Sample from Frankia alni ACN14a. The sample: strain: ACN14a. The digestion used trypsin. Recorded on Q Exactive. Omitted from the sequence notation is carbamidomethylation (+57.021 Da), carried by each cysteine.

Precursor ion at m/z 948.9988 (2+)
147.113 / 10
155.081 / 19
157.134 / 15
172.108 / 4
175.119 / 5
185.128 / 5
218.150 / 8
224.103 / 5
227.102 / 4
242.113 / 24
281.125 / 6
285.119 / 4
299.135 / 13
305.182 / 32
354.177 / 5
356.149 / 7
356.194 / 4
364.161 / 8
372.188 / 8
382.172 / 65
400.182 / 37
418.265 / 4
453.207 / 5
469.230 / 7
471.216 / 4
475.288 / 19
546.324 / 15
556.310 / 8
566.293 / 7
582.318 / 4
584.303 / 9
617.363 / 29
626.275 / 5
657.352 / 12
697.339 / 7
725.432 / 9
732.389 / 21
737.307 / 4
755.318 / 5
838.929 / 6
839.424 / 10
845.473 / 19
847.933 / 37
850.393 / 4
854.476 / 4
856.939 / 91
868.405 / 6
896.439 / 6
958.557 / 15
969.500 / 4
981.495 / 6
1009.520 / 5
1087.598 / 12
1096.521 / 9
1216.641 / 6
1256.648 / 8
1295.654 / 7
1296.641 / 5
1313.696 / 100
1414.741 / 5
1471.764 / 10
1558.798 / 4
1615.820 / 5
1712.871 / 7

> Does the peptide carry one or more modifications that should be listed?
No, none to report.

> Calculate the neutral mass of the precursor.
1895.983 Da, i.e. (m/z − 1.00728) × 2.

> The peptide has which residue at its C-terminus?
Lysine, written K.

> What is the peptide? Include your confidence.
ALPGSGTPEELLDAAGISAK - near certain, 99%

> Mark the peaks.
147.113 → y1
218.150 → y2
305.182 → y3
418.265 → y4
475.288 → y5
546.324 → y6
617.363 → y7
732.389 → y8
845.473 → y9
958.557 → y10
1087.598 → y11
1216.641 → y12
1313.696 → y13
657.352 → y13 2+
1414.741 → y14
1471.764 → y15
1558.798 → y16
1615.820 → y17
1712.871 → y18
856.939 → y18 2+
185.128 → b2
584.303 → b7
847.933 → y18-H2O 2+
566.293 → b7-H2O
157.134 → a2
556.310 → a7
155.081 → int(PG)
224.103 → int(PGS-H2O)
227.102 → int(PE)
242.113 → int(PGS)
299.135 → int(PGSG)
400.182 → int(PGSGT)
469.230 → int(PEEL)
582.318 → int(PEELL)
697.339 → int(PEELLD)

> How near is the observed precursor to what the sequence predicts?
-0.5 ppm, based on a calculated m/z of 948.9993.

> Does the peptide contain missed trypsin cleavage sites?
No site was missed.